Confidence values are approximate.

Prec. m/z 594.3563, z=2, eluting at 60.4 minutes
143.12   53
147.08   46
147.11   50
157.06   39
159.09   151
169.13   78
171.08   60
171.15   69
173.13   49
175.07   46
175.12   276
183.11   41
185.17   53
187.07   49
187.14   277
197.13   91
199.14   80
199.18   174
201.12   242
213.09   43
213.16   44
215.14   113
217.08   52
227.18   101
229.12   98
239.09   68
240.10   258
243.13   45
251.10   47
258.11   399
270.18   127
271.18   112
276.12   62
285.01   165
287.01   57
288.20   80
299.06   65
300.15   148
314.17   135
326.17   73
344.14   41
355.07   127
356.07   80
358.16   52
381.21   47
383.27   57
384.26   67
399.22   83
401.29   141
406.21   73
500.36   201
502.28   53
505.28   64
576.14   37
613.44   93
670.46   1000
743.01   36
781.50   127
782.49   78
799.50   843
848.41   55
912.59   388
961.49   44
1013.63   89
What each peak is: 175.12: y1 +R | 288.20: y2 +L | 401.29: y3 +I | 500.36: y4 +V | 613.44: y5 +L | 670.46: y6 +G | 799.50: y7 +E | 912.59: y8 +L | 1013.63: y9 +T | 175.07: b2 +SS | 276.12: b3 +T | 271.18: y2-17 | 384.26: y3-17 | 781.50: y7-18 | 157.06: b2-18 | 258.11: b3-18 | 147.08: a2 | 185.17: internal LV-28 | 187.07: internal EG | 187.14: internal TL-28 | 197.13: internal TL-18 | 199.18: internal IL-28 | 213.16: internal LV | 215.14: internal TL | 227.18: internal IL | 243.13: internal LE | 270.18: internal GLV | 300.15: internal LEG | 383.27: internal GLVI | 399.22: internal EGLV
Putative peptide: SSTLEGLVILR
Assignment confidence: probable
Calculated monoisotopic mass: 1186.6921 Da
Mass error: +5.0 ppm
Intensity explained: 66%
Peptide ends: one end was not made by the enzyme
Stretches of unproven order: none

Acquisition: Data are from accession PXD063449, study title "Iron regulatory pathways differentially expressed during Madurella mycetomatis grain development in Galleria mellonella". The sample material stems from Madurella mycetomatis. Cleaved with trypsin. Spectra from Q Exactive, fragmentation method HCD.